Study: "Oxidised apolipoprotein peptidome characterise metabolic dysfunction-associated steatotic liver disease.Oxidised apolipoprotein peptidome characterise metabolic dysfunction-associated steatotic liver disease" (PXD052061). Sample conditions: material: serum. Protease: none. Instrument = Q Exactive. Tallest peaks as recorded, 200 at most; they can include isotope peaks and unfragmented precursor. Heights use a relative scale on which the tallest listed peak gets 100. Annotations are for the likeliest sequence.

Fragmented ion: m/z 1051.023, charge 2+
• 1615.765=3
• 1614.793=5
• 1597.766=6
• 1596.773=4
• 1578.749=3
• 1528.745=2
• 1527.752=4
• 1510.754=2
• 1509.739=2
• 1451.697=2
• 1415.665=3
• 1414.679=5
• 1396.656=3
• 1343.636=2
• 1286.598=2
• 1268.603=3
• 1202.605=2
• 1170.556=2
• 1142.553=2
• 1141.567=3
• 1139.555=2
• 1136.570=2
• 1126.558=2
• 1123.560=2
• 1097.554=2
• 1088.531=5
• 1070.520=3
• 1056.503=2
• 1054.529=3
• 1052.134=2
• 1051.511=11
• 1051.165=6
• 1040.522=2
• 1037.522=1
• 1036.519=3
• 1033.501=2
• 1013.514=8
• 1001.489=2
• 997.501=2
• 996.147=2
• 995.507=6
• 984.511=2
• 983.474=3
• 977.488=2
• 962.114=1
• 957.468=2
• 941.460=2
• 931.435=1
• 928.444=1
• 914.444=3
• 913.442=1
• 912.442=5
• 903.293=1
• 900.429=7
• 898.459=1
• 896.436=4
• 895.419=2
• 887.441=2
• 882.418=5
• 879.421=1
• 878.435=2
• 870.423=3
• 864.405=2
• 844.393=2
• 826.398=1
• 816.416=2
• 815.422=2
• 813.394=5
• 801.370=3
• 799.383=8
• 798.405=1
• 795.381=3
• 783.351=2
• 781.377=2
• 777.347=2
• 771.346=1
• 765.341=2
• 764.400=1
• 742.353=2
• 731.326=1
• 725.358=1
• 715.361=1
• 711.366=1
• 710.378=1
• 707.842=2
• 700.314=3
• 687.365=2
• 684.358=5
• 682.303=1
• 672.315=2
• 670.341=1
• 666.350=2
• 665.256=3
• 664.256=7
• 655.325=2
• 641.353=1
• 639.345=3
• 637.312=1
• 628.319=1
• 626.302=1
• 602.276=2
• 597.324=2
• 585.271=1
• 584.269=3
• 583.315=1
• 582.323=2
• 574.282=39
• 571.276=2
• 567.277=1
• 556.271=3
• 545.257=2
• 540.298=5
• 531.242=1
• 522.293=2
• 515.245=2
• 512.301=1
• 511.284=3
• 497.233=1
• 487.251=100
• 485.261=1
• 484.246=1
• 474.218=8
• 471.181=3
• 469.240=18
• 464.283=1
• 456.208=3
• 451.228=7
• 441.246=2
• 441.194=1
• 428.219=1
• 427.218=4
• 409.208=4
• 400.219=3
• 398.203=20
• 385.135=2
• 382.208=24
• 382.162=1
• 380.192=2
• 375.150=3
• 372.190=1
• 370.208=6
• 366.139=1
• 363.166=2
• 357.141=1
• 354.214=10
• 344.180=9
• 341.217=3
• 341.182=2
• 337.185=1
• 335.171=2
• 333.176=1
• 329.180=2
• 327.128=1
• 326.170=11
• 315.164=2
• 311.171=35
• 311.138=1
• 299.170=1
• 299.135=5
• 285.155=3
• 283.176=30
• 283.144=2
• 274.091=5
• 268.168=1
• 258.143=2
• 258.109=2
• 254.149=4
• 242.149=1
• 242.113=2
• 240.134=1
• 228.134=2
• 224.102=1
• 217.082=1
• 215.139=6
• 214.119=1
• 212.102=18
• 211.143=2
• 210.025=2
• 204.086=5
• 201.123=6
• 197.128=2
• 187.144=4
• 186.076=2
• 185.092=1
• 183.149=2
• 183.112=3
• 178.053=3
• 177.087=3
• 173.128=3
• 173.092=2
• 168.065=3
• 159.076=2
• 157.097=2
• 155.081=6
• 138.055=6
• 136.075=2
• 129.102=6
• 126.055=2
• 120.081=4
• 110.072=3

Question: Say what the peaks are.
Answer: internal-GV-CO at 129.102, internal-PG at 155.081, internal-GV at 157.097, y2-H2O at 159.076, internal-TA at 173.092, a2 at 173.128, y2 at 177.087, b2-H2O at 183.112, internal-PL-CO at 183.149, internal-SP at 185.092, internal-TL-CO at 187.144, internal-TL-H2O at 197.128, b2 at 201.123, internal-PL at 211.143, internal-PGG at 212.102, internal-GGV at 214.119, internal-TL at 215.139, internal-DT at 217.082, internal-SPG-H2O at 224.102, internal-GVA at 228.134, internal-SPG at 242.113, internal-GAL at 242.149, b3-H2O at 254.149, internal-EGA at 258.109, y3-H2O at 258.143, internal-GGVA at 285.155, internal-SPGG at 299.135, internal-PGGV at 311.171, y4-H2O at 315.164, internal-DPL at 326.170, internal-GALS at 329.180, y4 at 333.176, b4-H2O at 341.182, y5-H2O at 372.190, internal-TASD at 375.150, internal-PGGVA at 382.208, internal-PLDT at 427.218, internal-PLDT+i at 428.219, b5-H2O at 456.208, y6-H2O at 469.240, b5 at 474.218, y6 at 487.251, y7-H2O at 556.271, b6 at 571.276, y7 at 574.282, internal-PLDTLG at 597.324, b7-H2O at 666.350, b7 at 684.358, y8 at 687.365, b8-H2O at 781.377, b8 at 799.383, y10 at 815.422, b9-H2O at 882.418, b9 at 900.429, b10-H2O at 995.507, b10 at 1013.514, y13 at 1088.531, b12-H2O at 1139.555, b13-H2O at 1268.603, b13 at 1286.598, b14 at 1343.636, b15-H2O at 1396.656, b15 at 1414.679, b16-H2O at 1509.739, b16-H2O+i at 1510.754, b16 at 1527.752, b16+i at 1528.745, b17-H2O at 1596.773, b17-H2O+i at 1597.766, b17 at 1614.793

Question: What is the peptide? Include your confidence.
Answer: {"VTASDPLDTLGSEGALSPGGVAS": "almost certain, 99%"}